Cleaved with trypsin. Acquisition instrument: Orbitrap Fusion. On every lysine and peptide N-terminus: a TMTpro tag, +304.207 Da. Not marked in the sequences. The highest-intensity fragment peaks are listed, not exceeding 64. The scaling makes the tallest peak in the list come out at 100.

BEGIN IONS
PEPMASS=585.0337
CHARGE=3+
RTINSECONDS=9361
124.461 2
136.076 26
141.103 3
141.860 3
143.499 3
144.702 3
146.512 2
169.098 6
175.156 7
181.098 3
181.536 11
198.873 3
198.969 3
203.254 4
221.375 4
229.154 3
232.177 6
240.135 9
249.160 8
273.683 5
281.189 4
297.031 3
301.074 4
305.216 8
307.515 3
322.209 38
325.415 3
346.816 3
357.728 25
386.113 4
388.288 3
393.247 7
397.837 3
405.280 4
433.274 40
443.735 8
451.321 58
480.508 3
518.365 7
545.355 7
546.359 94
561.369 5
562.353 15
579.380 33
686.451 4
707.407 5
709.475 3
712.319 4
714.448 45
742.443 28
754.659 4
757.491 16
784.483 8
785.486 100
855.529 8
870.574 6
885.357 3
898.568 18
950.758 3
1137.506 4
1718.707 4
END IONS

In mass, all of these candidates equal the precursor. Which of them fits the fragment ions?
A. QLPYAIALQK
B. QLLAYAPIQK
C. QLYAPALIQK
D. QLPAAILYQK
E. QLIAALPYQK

Final answer: D, QLPAAILYQK.

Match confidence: 99%
Assignments: 785.486 is b5; 546.359 is b2; 451.321 is y1; 714.448 is b4; 433.274 is b1; 579.380 is y2; 742.443 is y3; 136.076 is immonium Y; 898.568 is b6; 757.491 is a5; 562.353 is y2-NH3; 240.135 is internal PAA; 305.216 is intact tag; 855.529 is y4; 518.365 is a2; 169.098 is internal PA; 870.574 is a6; 561.369 is y2-H2O; 686.451 is a4; 405.280 is a1; 141.103 is internal PA-CO